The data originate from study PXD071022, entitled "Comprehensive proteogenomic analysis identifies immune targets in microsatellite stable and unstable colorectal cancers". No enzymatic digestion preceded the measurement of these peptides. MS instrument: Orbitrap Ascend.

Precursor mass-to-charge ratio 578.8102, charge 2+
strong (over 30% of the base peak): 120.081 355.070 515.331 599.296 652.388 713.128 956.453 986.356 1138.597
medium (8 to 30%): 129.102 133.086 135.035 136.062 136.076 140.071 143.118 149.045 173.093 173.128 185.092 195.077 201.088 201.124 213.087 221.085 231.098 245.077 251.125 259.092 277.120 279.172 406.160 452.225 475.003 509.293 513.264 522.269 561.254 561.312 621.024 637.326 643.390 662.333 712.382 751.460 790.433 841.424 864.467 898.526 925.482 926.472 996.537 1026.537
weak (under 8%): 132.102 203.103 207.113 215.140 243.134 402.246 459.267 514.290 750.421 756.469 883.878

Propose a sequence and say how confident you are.
EEFVHINRL, 99%

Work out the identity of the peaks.
| m/z | ion |
|---|---|
| 120.081 | Imm-F |
| 132.102 | y1 |
| 231.098 | a2 |
| 259.092 | b2 |
| 402.246 | y3 |
| 406.160 | b3 |
| 513.264 | b8++ |
| 514.290 | y8++ |
| 515.331 | y4 |
| 652.388 | y5 |
| 751.460 | y6 |
| 898.526 | y7 |
Probably mixed in: AEDELFNRY, 2+, precursor 578.77. Ions: b2 201.088, y3 452.225, y4 599.296, y5 712.382, y6 841.424, y7 956.453